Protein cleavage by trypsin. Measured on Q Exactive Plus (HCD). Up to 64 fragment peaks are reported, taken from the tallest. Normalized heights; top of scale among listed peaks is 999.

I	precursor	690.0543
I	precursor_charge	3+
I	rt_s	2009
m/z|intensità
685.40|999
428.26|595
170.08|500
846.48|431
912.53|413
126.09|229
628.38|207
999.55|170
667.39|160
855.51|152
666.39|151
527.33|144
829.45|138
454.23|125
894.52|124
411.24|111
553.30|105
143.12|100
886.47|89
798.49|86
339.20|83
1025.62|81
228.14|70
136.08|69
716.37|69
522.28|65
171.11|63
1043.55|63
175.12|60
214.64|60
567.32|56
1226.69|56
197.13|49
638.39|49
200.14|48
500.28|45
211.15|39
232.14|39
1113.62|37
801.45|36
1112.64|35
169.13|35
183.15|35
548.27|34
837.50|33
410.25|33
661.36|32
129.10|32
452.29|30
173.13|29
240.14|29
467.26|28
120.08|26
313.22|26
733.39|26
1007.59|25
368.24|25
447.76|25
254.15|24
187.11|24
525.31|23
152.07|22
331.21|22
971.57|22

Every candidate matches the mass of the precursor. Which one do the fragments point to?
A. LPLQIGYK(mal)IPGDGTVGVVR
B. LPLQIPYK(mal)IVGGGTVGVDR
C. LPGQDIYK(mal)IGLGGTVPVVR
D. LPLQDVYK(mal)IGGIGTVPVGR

D - LPLQDVYK(mal)IGGIGTVPVGR. The b and y ions that match come to 6 for A, 3 for B, 2 for C and 19 for D.

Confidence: 99%
Fragment annotation:
y7: 685.40
y4: 428.26
y10: 912.53
y6: 628.38
y7-H2O: 667.39
y9: 855.51
b6: 666.39
y5: 527.33
b7: 829.45
internal PLQD: 454.23
y10-H2O: 894.52
y4-NH3: 411.24
internal PLQDV: 553.30
internal IG-CO: 143.12
y8: 798.49
internal PLQ: 339.20
y11: 1025.62
internal IGG: 228.14
Y immonium: 136.08
internal PLQDVY: 716.37
b8^2+: 522.28
internal IG: 171.11
b8: 1043.55
y1: 175.12
y4^2+: 214.64
b5: 567.32
internal VP: 197.13
a6: 638.39
b2: 211.15
y2: 232.14
a7: 801.45
internal VP-CO: 169.13
a2: 183.15
internal YK(mal)IG: 548.27
y9-H2O: 837.50
y4-H2O: 410.25
b4: 452.29
y10-H2O^2+: 447.76
internal PVG: 254.15
y3: 331.21